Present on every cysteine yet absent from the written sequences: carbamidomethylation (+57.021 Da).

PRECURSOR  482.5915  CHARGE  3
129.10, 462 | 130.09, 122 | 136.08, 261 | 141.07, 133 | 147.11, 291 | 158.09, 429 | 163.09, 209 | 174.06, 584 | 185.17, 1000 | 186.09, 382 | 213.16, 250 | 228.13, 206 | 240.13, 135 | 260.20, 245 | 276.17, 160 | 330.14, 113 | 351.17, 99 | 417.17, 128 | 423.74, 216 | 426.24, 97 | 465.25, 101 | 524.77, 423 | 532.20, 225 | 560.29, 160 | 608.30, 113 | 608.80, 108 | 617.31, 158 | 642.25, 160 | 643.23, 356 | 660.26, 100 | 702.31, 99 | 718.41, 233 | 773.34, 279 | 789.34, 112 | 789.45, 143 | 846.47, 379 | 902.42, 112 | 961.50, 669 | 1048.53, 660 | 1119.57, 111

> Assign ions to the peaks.
147.11 [y_1 +K], 260.20 [y_2 +L], 718.41 [y_6], 789.45 [y_7 +A], 846.47 [y_8 +G], 423.74 [y_8^2], 961.50 [y_9 +N[Deamidated]], 1048.53 [y_10 +S], 524.77 [y_10^2], 1119.57 [y_11 +A], 560.29 [y_11^2], 617.31 [y_12^2 +N], 213.16 [b_2 +VL], 129.10 [y_1-18], 130.09 [y_1-17], 608.30 [y_12-18^2], 608.80 [y_12-17^2], 185.17 [a_2], 158.09 [internal NA-28], 186.09 [internal NA], 228.13 [internal LN], 330.14 [internal GASN]

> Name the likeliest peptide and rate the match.
VLNASN[Deamidated]GASNKELK (0.99)

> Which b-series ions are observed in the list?
b2.

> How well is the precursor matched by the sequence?
Referenced to the computed m/z of 482.5913, the error is +0.3 ppm.

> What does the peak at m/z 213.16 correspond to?
Assignment for m/z 213.16: b_2, i.e. the first 2 residues (VL), charge 1+.